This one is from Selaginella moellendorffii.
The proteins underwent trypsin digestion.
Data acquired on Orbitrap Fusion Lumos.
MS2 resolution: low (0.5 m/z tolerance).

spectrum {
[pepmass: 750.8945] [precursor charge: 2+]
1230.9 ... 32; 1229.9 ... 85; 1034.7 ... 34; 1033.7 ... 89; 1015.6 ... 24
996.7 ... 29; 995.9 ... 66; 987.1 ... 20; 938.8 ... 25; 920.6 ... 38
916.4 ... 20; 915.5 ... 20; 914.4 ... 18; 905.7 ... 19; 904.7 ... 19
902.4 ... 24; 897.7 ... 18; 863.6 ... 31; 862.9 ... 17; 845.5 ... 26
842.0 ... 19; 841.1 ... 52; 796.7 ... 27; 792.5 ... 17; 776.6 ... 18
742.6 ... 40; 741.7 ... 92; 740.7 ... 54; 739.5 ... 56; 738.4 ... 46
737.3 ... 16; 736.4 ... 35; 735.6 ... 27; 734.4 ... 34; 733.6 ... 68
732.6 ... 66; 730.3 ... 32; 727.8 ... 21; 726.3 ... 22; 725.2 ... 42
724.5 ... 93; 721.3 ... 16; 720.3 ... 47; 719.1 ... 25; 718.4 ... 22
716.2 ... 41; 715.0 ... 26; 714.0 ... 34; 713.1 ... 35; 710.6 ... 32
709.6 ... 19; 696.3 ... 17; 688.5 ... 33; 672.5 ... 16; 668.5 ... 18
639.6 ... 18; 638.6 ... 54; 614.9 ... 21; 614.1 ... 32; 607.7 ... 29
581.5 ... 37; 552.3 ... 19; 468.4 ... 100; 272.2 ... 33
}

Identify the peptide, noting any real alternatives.
AAQEYAASAGLPVPR (99%)

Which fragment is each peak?
mz,ion
272.2,y2
468.4,y4
581.5,y5
638.6,y6
639.6,y6 isotope
709.6,y7
741.7,p-18(2+)
792.5,b8
796.7,y8
845.5,b9-18
863.6,b9
902.4,b10-18
920.6,b10
938.8,y10
1015.6,b11-18
1033.7,b11
1034.7,b11 isotope
1229.9,b13